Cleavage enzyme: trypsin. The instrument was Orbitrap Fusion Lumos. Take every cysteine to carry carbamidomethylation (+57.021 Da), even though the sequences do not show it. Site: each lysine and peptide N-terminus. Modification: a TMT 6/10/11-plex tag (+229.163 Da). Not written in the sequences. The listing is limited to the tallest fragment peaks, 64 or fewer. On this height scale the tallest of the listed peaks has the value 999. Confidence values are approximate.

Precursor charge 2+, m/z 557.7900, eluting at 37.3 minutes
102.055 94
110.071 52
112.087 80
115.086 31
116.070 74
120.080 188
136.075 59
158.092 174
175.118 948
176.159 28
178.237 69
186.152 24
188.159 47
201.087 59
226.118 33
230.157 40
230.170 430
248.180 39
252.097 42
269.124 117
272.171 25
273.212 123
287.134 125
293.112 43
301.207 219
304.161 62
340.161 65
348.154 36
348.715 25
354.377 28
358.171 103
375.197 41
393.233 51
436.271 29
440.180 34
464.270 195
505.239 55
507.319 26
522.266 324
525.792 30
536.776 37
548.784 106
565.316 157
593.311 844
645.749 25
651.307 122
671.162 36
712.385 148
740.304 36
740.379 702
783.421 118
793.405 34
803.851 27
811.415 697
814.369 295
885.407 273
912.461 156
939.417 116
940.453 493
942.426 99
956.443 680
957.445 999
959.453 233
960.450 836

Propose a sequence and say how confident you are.
AYEFAER
Match probability: 99%
Alternative assignments: none in contention

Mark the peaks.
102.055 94 immonium E
110.071 52 ?
112.087 80 immonium R-NH3
115.086 31 ?
116.070 74 ?
120.080 188 immonium F
136.075 59 immonium Y
158.092 174 y1-NH3
175.118 948 y1
176.159 28 ?
178.237 69 ?
186.152 24 ?
188.159 47 ?
201.087 59 internal AE
226.118 33 ?
230.157 40 ?
230.170 430 intact tag
248.180 39 ?
252.097 42 ?
269.124 117 ?
272.171 25 ?
273.212 123 a1
287.134 125 y2-NH3
293.112 43 internal YE
301.207 219 b1
304.161 62 y2
340.161 65 ?
348.154 36 internal EFA
348.715 25 ?
354.377 28 ?
358.171 103 y3-NH3
375.197 41 y3
393.233 51 ?
436.271 29 a2
440.180 34 internal YEF
464.270 195 b2
505.239 55 y4-NH3
507.319 26 ?
522.266 324 y4
525.792 30 ?
536.776 37 ?
548.784 106 precursor-H2O++
565.316 157 a3
593.311 844 b3
645.749 25 ?
651.307 122 y5
671.162 36 ?
712.385 148 a4
740.304 36 ?
740.379 702 b4
783.421 118 a5
793.405 34 b5-H2O
803.851 27 ?
811.415 697 b5
814.369 295 y6
885.407 273 ?
912.461 156 a6
939.417 116 ?
940.453 493 b6
942.426 99 ?
956.443 680 ?
957.445 999 ?
959.453 233 ?
960.450 836 ?

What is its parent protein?
Clathrin heavy chain (CLTCL1, A0ABI8A1B6), residues 1095 to 1101; the same sequence is also encoded elsewhere (other genes: 1).

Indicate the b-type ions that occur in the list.
b1, b2, b3, b4, b5 and b6.

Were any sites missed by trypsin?
None.

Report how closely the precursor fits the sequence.
The error is -0.3 ppm relative to the theoretical m/z of 557.7902.